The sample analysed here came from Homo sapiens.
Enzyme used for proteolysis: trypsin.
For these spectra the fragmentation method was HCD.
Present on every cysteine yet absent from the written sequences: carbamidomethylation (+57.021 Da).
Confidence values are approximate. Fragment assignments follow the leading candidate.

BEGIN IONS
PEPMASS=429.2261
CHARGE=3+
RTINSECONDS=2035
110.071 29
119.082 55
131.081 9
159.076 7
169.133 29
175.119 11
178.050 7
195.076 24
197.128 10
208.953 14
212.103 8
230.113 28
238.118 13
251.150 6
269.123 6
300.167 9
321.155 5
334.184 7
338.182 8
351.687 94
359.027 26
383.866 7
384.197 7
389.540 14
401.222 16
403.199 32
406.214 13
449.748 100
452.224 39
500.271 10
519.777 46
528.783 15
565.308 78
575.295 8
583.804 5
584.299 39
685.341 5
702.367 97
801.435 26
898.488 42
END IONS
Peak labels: 175.119 (y(1)), 338.182 (y(2)), 452.224 (y(3)), 565.308 (y(4)), 702.367 (y(5)), 351.687 (y(5) 2+), 801.435 (y(6)), 401.222 (y(6) 2+), 898.488 (y(7)), 449.748 (y(7) 2+), 500.271 (y(8) 2+), 528.783 (y(9) 2+), 230.113 (b(2)), 584.299 (b(6)), 321.155 (y(2)-NH3), 685.341 (y(5)-NH3), 519.777 (y(9)-H2O 2+), 583.804 (y(10)-H2O 2+), 212.103 (b(2)-H2O), 269.123 (b(3)-H2O), 131.081 (internal GT-CO), 159.076 (internal GT), 169.133 (internal PV-CO), 197.128 (internal PV), 251.150 (internal HL), 334.184 (internal PVH), 110.071 (Imm-H)
Suggested sequence: TQGTPVHLNYR
Probability: 99%
PTMs: none
Calculated mass: 1284.6575 Da
Error: -0.8 ppm
Matched intensity: 77%
Protein: Endoplasmic reticulum mannosyl-oligosaccharide 1,2-alpha-mannosidase (MAN1B1, Q9UKM7)
Residues: 239-249